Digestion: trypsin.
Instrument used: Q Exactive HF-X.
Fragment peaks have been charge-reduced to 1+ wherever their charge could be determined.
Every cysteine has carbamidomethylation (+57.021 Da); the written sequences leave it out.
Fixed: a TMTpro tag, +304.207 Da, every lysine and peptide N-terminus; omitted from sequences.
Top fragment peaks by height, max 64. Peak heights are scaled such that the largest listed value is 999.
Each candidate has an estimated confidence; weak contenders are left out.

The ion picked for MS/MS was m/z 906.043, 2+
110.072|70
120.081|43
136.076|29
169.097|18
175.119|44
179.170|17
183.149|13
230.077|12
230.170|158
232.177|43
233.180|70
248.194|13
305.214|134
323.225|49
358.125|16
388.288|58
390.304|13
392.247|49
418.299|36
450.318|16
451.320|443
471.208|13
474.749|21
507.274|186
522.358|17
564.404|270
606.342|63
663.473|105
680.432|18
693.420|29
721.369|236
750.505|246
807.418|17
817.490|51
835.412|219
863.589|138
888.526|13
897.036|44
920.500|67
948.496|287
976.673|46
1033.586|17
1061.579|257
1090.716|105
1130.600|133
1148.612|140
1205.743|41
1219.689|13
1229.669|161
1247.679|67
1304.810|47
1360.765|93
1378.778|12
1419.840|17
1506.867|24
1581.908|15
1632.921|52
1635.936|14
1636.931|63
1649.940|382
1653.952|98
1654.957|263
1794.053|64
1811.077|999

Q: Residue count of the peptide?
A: Its length is 11 residues.

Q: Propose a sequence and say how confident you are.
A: SDVDNLLSVLK
Certainty: near certain

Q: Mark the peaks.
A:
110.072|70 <unassigned>
120.081|43 <unassigned>
136.076|29 <unassigned>
169.097|18 <unassigned>
175.119|44 <unassigned>
179.170|17 <unassigned>
183.149|13 <unassigned>
230.077|12 <int(DN)>
230.170|158 <unassigned>
232.177|43 <unassigned>
233.180|70 <unassigned>
248.194|13 <unassigned>
305.214|134 <tag ion>
323.225|49 <unassigned>
358.125|16 <unassigned>
388.288|58 <unassigned>
390.304|13 <unassigned>
392.247|49 <b1>
418.299|36 <unassigned>
450.318|16 <unassigned>
451.320|443 <y1>
471.208|13 <unassigned>
474.749|21 <unassigned>
507.274|186 <b2>
522.358|17 <unassigned>
564.404|270 <y2>
606.342|63 <b3>
663.473|105 <y3>
680.432|18 <unassigned>
693.420|29 <unassigned>
721.369|236 <b4>
750.505|246 <y4>
807.418|17 <a5>
817.490|51 <unassigned>
835.412|219 <b5>
863.589|138 <y5>
888.526|13 <unassigned>
897.036|44 <precursor-H2O++>
920.500|67 <a6>
948.496|287 <b6>
976.673|46 <y6>
1033.586|17 <a7>
1061.579|257 <b7>
1090.716|105 <y7>
1130.600|133 <b8-H2O>
1148.612|140 <b8>
1205.743|41 <y8>
1219.689|13 <a9>
1229.669|161 <b9-H2O>
1247.679|67 <b9>
1304.810|47 <y9>
1360.765|93 <b10>
1378.778|12 <unassigned>
1419.840|17 <y10>
1506.867|24 <unassigned>
1581.908|15 <unassigned>
1632.921|52 <unassigned>
1635.936|14 <unassigned>
1636.931|63 <unassigned>
1649.940|382 <unassigned>
1653.952|98 <unassigned>
1654.957|263 <unassigned>
1794.053|64 <unassigned>
1811.077|999 <precursor>

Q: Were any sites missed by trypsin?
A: None were missed.

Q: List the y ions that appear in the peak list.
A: y1, y2, y3, y4, y5, y6, y7, y8, y9 and y10.

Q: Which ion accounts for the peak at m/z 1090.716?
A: m/z 1090.716 is identified as y7, representing the last 7 residues (NLLSVLK), charge 1+.